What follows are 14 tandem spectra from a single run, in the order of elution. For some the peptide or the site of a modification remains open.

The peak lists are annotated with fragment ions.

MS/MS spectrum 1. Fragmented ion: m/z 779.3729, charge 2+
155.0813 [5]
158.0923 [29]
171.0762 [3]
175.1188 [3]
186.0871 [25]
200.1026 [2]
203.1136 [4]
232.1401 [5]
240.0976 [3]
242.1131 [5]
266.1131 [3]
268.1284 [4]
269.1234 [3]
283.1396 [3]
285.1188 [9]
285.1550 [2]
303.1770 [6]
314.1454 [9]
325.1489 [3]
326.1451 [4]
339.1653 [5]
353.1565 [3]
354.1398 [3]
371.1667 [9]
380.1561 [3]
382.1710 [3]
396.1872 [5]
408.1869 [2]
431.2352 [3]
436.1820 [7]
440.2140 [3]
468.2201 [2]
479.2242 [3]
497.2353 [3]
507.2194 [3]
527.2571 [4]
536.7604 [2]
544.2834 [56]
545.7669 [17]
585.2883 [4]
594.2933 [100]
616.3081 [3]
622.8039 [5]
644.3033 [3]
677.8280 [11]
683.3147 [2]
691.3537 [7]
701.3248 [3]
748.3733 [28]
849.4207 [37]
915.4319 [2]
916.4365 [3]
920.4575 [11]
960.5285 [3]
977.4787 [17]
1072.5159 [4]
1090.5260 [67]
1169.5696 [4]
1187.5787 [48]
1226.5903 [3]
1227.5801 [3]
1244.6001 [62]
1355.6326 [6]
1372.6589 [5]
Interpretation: none found

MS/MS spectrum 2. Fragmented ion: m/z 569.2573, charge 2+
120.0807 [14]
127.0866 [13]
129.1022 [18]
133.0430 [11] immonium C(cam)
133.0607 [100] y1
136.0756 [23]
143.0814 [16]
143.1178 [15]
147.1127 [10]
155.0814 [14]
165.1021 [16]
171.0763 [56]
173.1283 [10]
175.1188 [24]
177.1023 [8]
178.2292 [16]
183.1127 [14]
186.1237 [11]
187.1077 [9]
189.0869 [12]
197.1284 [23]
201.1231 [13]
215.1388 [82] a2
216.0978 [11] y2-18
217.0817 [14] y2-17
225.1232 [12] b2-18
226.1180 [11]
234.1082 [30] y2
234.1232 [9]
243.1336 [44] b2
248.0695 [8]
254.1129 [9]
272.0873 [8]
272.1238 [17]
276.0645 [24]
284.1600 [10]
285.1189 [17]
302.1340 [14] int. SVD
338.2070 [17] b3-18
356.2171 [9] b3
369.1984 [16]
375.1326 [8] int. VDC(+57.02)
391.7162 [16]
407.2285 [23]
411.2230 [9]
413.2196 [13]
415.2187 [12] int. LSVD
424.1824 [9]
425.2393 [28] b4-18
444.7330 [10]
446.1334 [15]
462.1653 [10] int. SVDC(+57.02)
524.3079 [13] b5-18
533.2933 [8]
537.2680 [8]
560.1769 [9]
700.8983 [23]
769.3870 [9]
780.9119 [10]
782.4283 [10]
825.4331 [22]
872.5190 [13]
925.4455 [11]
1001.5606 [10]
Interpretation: EILSVDC(+57.02)STN
Confidence: 0.65
Alternative assignments: none in contention

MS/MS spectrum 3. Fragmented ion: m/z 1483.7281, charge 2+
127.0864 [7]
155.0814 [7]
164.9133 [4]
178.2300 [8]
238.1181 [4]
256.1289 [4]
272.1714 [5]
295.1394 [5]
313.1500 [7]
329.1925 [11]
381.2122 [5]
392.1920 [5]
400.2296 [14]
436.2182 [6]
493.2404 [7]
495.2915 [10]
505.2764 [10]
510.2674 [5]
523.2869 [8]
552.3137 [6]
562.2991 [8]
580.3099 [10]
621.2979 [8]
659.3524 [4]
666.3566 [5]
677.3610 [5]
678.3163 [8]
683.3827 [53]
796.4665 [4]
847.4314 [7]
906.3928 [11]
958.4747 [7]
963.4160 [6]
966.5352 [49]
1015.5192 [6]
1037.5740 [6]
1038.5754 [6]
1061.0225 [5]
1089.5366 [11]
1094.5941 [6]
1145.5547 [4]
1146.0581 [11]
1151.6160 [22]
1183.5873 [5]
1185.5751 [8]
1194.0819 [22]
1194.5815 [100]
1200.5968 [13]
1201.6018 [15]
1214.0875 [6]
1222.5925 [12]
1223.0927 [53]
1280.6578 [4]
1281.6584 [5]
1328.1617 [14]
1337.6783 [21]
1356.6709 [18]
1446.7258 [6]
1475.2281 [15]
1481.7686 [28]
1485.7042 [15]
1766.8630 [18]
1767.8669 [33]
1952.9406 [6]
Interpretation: no peptide assigned

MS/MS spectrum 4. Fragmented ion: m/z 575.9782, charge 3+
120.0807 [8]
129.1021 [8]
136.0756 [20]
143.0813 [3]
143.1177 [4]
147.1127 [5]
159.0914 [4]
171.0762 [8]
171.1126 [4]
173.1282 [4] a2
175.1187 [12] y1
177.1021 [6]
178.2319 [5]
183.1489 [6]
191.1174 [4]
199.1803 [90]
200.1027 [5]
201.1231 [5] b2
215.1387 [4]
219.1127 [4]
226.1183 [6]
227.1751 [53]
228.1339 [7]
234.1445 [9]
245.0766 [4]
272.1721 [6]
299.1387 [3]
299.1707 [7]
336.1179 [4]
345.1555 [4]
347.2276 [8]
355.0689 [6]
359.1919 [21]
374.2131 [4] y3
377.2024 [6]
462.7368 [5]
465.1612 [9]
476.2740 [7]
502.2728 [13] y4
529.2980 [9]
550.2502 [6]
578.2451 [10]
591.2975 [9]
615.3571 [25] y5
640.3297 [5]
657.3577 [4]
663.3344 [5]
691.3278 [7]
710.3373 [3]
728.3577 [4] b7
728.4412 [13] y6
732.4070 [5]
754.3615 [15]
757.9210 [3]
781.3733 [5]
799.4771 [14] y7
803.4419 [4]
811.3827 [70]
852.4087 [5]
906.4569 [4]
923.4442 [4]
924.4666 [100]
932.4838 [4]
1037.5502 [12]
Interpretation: ISAQEAQAQAILQQAR
Confidence: 0.90
Alternative assignments: none in contention
Monoisotopic mass: 1724.9169 Da | Precursor error: -2.4 ppm | Explained intensity: 13% | Protein: Collagen alpha-1(XI) chain (COL11A1, P12107)

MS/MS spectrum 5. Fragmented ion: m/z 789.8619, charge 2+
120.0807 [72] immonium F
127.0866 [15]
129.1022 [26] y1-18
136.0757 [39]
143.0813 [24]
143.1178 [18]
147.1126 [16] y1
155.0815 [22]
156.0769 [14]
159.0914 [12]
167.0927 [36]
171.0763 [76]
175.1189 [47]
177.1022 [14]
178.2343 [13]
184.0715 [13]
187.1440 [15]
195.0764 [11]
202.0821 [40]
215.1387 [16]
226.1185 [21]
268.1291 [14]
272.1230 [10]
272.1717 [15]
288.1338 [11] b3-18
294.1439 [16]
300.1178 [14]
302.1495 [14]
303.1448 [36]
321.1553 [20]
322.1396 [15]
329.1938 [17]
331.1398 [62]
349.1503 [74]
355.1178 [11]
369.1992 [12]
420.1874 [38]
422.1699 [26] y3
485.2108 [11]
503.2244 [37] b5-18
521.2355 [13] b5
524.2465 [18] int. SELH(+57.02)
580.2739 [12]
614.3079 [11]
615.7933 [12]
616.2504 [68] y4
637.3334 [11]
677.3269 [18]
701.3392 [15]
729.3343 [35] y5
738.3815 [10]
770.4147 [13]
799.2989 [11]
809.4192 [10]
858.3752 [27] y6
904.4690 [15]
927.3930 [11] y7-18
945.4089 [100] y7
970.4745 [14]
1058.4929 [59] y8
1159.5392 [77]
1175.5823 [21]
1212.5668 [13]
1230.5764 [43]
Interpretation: GTFSQLSELH(+57.02)C(+57.02)DK
Confidence: 0.75
Alternative assignments: none in contention

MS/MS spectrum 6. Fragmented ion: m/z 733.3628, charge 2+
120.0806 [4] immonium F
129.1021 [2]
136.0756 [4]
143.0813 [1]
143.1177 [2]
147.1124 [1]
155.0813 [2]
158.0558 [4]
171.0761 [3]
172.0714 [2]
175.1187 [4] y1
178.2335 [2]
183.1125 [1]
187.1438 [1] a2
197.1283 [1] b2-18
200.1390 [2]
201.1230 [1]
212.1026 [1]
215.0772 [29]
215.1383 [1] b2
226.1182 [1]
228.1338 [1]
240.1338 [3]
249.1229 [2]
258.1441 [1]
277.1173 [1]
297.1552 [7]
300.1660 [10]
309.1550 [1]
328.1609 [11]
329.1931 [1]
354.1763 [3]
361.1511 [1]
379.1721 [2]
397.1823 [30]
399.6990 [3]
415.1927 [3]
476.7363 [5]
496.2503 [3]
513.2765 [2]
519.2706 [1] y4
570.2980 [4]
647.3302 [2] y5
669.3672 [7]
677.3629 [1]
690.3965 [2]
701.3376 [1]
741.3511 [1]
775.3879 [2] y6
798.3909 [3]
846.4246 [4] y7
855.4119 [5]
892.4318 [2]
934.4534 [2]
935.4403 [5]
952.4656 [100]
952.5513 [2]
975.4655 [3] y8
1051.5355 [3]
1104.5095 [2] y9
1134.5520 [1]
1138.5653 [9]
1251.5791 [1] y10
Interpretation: LTFEEAQQAC(+57.02)LR
Confidence: 0.90
Alternative assignments: none in contention
Monoisotopic mass: 1464.7031 Da | Precursor error: +5.4 ppm | Explained intensity: 8% | Protein: Aggrecan core protein (ACAN, P16112)

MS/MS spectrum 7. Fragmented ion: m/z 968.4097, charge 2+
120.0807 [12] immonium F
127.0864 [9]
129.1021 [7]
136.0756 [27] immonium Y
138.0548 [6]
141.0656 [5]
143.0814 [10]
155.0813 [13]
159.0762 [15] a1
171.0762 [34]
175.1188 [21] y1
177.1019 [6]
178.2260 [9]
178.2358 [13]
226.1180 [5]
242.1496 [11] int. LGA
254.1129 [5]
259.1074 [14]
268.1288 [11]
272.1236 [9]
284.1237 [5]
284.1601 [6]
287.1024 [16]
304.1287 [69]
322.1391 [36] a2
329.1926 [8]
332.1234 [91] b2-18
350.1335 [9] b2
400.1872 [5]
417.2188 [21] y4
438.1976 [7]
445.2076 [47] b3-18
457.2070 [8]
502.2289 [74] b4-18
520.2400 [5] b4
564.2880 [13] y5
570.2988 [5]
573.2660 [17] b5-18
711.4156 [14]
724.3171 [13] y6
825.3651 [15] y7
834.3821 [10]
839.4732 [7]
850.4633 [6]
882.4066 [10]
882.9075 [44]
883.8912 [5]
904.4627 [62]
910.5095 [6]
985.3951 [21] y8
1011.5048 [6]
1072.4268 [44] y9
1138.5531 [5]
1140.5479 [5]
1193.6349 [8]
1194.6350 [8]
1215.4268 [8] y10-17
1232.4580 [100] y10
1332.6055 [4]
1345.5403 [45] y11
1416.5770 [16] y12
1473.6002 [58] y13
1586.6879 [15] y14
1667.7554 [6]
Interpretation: E(+57.02)YLGAIC(+57.02)SC(+57.02)TC(+57.02)FGGQR
Confidence: 0.45
Alternative assignments: none in contention

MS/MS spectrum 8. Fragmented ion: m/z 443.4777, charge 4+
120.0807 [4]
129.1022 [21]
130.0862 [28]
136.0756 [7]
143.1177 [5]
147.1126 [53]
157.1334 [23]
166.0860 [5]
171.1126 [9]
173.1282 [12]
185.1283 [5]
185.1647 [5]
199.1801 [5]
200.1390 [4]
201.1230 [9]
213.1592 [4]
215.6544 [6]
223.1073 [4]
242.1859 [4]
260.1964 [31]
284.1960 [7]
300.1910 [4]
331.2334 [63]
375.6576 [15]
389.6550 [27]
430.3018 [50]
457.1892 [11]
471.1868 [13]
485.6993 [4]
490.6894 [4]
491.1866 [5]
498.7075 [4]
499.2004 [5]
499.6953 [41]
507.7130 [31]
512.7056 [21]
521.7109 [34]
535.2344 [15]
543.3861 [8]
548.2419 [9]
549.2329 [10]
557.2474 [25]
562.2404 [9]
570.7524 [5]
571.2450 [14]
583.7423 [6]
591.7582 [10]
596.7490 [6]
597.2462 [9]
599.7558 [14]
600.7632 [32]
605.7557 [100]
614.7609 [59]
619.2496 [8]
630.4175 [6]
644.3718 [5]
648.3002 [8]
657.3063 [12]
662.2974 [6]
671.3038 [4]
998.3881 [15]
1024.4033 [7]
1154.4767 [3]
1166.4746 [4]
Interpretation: no confident match

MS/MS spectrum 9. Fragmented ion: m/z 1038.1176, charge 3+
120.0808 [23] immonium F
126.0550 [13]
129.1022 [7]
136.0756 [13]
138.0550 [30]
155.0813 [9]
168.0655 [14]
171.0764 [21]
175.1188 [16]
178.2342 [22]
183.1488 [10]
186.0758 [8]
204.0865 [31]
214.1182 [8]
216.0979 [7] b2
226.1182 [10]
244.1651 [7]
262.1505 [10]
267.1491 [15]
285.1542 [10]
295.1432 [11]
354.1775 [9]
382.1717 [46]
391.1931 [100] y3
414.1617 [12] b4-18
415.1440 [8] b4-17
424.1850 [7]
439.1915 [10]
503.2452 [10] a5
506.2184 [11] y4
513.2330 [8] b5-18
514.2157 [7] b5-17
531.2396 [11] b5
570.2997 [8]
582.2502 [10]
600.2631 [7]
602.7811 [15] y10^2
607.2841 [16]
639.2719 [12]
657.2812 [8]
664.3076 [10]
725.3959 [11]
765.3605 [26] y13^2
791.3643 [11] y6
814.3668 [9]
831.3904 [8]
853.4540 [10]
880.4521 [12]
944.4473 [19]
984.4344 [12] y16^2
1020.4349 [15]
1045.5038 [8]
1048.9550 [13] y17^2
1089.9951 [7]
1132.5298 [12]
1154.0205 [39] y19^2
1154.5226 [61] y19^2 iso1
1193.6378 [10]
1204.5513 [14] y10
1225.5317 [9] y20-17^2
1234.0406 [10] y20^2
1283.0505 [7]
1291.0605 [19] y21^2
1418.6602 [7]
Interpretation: TNTN(+0.98)VNC(+57.02)PIEC(+57.02)FMPLDVQADREDSRE as its M+1 isotope
Confidence: 0.65
Alternative assignments: TN(+0.98)TNVNC(+57.02)PIEC(+57.02)FMPLDVQADREDSRE as its M+1 isotope, probability 0.25
Protein: Fibronectin (FN1, P02751)

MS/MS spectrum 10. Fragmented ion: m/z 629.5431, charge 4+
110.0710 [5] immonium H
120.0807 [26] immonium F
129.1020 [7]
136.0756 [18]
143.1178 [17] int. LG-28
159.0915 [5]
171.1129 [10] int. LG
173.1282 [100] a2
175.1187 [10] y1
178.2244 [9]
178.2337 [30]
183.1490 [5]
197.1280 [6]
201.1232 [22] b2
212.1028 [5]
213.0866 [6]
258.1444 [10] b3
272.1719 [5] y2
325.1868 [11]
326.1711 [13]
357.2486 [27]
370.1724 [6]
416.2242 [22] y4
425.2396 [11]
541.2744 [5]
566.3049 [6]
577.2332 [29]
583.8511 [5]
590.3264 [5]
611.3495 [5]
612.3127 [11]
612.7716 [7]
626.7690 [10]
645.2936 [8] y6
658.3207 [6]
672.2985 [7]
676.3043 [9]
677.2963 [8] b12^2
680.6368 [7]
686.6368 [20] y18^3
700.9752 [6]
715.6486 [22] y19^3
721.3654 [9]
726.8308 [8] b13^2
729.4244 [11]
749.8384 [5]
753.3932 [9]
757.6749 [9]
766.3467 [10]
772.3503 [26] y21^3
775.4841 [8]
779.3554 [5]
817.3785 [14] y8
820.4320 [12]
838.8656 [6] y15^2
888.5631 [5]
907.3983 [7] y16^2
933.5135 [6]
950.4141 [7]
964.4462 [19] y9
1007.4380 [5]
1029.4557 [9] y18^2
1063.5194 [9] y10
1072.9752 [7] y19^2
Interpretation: SLGISPFHEFAEVVFTANDSGPR + a calcium ion in place of two protons (+37.947 Da) (site open)
Confidence: 0.90
Alternative assignments: none in contention
Protein: Transthyretin (TTR, O46375)

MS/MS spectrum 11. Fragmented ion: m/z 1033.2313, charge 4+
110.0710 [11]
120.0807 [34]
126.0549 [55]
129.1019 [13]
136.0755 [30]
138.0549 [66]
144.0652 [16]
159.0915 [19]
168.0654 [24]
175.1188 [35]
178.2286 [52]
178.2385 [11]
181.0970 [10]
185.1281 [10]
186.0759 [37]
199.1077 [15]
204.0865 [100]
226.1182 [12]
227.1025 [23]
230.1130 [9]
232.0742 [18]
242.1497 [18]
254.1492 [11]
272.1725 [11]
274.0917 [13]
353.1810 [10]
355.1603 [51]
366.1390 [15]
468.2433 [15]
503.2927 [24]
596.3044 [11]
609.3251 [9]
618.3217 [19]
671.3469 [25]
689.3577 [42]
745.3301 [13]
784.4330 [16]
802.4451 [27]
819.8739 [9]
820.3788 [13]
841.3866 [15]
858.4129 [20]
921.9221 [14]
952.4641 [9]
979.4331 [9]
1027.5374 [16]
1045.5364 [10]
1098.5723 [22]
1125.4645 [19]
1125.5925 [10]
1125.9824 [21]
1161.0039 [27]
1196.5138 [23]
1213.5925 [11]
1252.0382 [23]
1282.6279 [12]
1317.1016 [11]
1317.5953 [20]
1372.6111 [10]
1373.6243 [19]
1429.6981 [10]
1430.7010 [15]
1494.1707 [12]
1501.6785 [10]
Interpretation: unknown

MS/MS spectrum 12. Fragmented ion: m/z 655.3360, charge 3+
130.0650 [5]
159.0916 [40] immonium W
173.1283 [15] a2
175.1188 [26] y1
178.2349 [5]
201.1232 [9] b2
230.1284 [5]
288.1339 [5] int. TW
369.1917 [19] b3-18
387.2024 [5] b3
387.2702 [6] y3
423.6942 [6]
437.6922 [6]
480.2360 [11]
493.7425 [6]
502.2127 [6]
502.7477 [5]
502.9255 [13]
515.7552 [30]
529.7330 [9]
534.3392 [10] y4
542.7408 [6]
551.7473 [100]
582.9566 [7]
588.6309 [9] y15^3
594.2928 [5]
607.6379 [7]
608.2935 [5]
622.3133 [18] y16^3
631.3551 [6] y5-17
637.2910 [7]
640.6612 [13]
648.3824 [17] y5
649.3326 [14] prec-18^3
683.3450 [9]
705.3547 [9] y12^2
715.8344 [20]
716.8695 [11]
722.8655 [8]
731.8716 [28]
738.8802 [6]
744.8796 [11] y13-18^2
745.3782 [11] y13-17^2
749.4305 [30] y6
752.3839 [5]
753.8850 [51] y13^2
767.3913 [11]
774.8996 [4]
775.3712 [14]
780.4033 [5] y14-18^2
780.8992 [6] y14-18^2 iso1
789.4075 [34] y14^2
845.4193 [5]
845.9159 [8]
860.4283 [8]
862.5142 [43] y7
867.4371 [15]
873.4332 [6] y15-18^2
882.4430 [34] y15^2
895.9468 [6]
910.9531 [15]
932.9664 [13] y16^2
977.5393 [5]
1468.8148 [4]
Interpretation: VTWAPPPSIDLTNFLVR with a calcium ion in place of two protons (+37.947 Da) (unlocalised)
Confidence: 0.90
Alternative assignments: none in contention
Protein: Fibronectin (FN1, P02751)

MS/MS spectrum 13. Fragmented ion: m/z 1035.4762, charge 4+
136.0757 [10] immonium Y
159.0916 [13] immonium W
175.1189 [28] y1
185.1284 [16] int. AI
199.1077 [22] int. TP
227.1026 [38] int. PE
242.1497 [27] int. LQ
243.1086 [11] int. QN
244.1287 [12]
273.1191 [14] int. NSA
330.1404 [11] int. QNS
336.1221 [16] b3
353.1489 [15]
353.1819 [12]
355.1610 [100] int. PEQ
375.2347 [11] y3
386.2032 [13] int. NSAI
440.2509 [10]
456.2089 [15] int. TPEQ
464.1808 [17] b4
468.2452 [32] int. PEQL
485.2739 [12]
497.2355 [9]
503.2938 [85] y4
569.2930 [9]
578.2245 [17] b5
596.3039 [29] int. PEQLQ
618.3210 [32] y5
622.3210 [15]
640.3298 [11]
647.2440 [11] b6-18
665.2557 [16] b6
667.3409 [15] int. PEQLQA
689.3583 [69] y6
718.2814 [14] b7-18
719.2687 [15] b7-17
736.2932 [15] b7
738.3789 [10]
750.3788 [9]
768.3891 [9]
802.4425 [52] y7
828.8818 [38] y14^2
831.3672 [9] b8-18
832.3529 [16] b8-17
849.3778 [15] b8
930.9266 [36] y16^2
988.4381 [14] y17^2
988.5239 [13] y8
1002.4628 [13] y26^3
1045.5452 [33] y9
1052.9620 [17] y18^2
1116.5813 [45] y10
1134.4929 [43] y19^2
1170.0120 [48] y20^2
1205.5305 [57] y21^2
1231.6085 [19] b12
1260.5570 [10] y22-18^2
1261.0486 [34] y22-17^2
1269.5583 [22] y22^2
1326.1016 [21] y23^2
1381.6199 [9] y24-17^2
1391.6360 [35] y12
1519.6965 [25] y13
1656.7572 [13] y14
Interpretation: AC(+47.98)LQNSAIIATPEQLQAAYEDGFHQC(+57.02)DAGWLADQTVR
Confidence: 0.85
Alternative assignments: none in contention
Monoisotopic mass: 4137.8797 Da | Precursor error: -1.0 ppm | Explained intensity: 91% | Protein: Aggrecan core protein (ACAN, P16112)

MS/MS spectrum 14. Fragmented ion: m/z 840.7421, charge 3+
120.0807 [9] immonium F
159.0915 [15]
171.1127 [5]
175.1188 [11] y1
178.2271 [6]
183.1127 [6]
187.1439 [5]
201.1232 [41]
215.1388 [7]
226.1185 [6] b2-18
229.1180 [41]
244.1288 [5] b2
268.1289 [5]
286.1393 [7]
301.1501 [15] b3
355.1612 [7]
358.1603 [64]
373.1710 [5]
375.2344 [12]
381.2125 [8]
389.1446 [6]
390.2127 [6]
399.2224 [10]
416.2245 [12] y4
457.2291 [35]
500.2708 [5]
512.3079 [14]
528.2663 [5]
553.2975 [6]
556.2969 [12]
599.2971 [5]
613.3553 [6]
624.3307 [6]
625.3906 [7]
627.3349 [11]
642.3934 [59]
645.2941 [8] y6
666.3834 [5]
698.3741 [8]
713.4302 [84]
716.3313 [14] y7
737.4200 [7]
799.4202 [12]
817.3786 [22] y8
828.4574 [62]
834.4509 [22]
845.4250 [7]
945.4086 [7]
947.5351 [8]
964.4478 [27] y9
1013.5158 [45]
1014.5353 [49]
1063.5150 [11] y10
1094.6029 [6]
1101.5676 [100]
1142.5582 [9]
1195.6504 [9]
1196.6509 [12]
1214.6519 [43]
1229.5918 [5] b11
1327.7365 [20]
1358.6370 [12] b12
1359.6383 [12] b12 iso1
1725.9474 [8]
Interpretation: (+43.01)-SLGISPFHEFAEVVFTANDSGPR
Confidence: 0.40
Alternative assignments: none in contention

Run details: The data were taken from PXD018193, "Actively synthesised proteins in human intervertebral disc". Sample origin: Homo sapiens. The sample: material: annulus fibrosus; treatment: ex vivo explant culture with heavy arginine and lysine in hypoxia (1% oxygen); time: 7 days; medium: arginine- and lysine-free alpha-MEM with 10% dialysed FBS, Arg6 and Lys4. The peptides result from digestion with trypsin. Instrument: Orbitrap Fusion Lumos; fragmentation: HCD.